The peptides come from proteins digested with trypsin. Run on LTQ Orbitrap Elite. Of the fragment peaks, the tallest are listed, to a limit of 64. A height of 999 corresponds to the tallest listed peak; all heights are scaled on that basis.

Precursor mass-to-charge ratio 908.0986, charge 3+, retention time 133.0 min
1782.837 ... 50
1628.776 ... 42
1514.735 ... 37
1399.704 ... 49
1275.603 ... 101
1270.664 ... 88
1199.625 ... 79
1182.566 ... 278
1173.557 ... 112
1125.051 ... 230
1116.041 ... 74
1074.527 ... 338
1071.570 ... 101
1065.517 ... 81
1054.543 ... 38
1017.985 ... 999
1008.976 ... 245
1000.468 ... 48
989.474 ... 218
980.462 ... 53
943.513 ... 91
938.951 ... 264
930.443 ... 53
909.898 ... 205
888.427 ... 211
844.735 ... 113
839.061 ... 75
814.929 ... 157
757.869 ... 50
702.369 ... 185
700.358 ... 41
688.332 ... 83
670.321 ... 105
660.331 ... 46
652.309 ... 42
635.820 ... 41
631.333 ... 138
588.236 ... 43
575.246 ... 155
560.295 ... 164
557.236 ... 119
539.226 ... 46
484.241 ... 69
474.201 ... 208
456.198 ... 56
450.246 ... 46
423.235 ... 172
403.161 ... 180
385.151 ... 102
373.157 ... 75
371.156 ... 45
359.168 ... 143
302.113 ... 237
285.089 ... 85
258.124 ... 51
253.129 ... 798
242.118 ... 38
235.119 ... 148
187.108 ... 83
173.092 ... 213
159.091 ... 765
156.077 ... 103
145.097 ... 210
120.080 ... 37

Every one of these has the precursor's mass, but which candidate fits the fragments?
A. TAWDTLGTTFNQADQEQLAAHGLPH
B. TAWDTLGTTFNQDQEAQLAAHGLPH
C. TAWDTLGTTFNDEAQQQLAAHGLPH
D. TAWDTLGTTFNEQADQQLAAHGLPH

Candidate C.

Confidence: 99%
Annotation:
120.08: Imm-F
145.10: a2
156.08: y1
159.09: Imm-W
173.09: b2
235.12: y2-H2O
253.13: y2
258.12: AW internal
302.11: WD internal
359.17: b3
385.15: WDT-H2O internal
403.16: WDT internal
423.24: y4
474.20: b4
557.24: b5-H2O
560.30: y5
575.25: b5
631.33: y6
660.33: a6
670.32: b6-H2O
688.33: b6
700.36: y13++
702.37: y7
757.87: y14++
888.43: y16++
930.44: y17-NH3++
938.95: y17++
943.51: y9
980.46: y18-H2O++
989.47: y18++
1008.98: y19-H2O++
1017.99: y19++
1054.54: y10-NH3
1065.52: y20-H2O++
1071.57: y10
1074.53: y20++
1116.04: y21-H2O++
1125.05: y21++
1173.56: y22-H2O++
1182.57: y22++
1199.63: y11
1270.66: y12
1275.60: y23++
1399.70: y13
1514.74: y14
1628.78: y15